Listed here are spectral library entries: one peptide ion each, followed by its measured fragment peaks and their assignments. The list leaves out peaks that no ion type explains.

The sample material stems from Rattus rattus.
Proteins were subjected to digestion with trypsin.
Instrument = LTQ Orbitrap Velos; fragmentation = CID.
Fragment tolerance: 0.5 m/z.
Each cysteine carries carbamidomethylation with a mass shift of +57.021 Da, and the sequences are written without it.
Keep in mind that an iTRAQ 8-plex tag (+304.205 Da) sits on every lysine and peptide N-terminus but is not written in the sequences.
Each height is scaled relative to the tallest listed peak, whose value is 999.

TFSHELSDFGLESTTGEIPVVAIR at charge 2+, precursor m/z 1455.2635
535.30 | 40 b2-H2O
553.45 | 33 b2
622.39 | 62 b3-H2O
640.45 | 74 b3
654.47 | 268 y6
655.47 | 81 y6 iso1
759.48 | 66 b4-H2O
767.57 | 147 y7
768.62 | 63 y7 iso1
777.48 | 103 b4
888.51 | 42 b5-H2O
906.54 | 202 b5
907.55 | 62 b5 iso1
953.66 | 92 y9
954.65 | 38 y9 iso1
1019.67 | 127 b6
1020.69 | 56 b6 iso1
1054.78 | 73 y10
1055.80 | 57 y10 iso1
1088.61 | 75 b7-H2O
1089.67 | 34 b7-H2O iso1
1106.63 | 32 b7
1155.69 | 62 y11
1203.63 | 107 b8-H2O
1204.68 | 52 b8-H2O iso1
1221.61 | 599 b8
1222.59 | 252 b8 iso1
1242.71 | 336 y12
1243.73 | 167 y12 iso1
1353.68 | 32 y13-H2O
1368.71 | 96 b9
1369.80 | 43 b9 iso1
1371.76 | 147 y13
1372.74 | 88 y13 iso1
1425.62 | 74 b10
1484.87 | 65 y14
1485.84 | 37 y14 iso1
1538.66 | 107 b11
1539.76 | 50 b11 iso1
1541.84 | 259 y15
1542.84 | 187 y15 iso1
1667.78 | 232 b12
1668.77 | 149 b12 iso1
1670.85 | 60 y16-H2O
1688.89 | 999 y16
1689.92 | 846 y16 iso1
1786.99 | 35 y17-NH3
1803.97 | 178 y17
1805.01 | 130 y17 iso1
1890.99 | 230 y18
1891.98 | 159 y18 iso1
Chance of being right: 0.99

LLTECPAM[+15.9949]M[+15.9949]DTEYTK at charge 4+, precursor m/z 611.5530
358.42 | 213 y3^2+
418.43 | 248 b1
451.40 | 860 y1
531.38 | 398 b2
532.40 | 93 b2 iso1
536.52 | 63 b7-H2O^2+
552.39 | 605 y2
553.35 | 140 y2 iso1
614.46 | 97 b3-H2O
632.52 | 246 b3
633.47 | 74 b3 iso1
677.96 | 80 y8^2+
715.53 | 271 y3
716.45 | 71 y3 iso1
761.74 | 999 y10^2+ or b4
800.40 | 81 b11^2+
842.14 | 305 y11^2+
856.21 | 338 b12-H2O^2+
865.16 | 252 b12^2+
921.56 | 385 b5
922.54 | 211 b5 iso1
946.71 | 127 b13^2+
Chance of being right: 0.99